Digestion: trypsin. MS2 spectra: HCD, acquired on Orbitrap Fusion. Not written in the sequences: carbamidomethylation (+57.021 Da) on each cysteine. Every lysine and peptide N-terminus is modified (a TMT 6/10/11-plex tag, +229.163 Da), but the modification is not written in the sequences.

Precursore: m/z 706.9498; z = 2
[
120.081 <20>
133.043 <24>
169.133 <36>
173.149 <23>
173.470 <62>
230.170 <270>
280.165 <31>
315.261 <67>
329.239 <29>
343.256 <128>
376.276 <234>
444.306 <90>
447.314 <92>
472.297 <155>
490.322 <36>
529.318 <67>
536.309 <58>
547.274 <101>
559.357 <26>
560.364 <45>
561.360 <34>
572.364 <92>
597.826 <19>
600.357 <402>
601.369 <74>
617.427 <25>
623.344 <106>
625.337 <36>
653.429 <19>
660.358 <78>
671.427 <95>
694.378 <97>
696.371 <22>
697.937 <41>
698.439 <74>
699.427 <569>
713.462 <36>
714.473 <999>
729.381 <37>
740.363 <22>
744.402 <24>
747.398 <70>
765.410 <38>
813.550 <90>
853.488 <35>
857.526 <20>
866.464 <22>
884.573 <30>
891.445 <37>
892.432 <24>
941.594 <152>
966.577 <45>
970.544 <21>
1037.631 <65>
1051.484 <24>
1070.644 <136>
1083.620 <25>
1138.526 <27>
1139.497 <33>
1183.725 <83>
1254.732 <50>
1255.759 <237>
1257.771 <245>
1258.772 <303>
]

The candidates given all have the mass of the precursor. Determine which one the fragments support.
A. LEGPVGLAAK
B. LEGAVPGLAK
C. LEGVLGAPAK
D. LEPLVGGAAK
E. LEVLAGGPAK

Final answer: B, LEGAVPGLAK.

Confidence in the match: 99%
What each peak is:
mz,ion
376.28,y1
447.31,y2
617.43,y4
714.47,y5
813.55,y6
884.57,y7
941.59,y8
1070.64,y9
343.26,b1
472.30,b2
529.32,b3
600.36,b4
699.43,b5
853.49,b7
966.58,b8
1037.63,b9
315.26,a1
444.31,a2
572.36,a4
671.43,a5
697.94,p-H2O²⁺
698.44,p-NH3²⁺
230.17,intact tag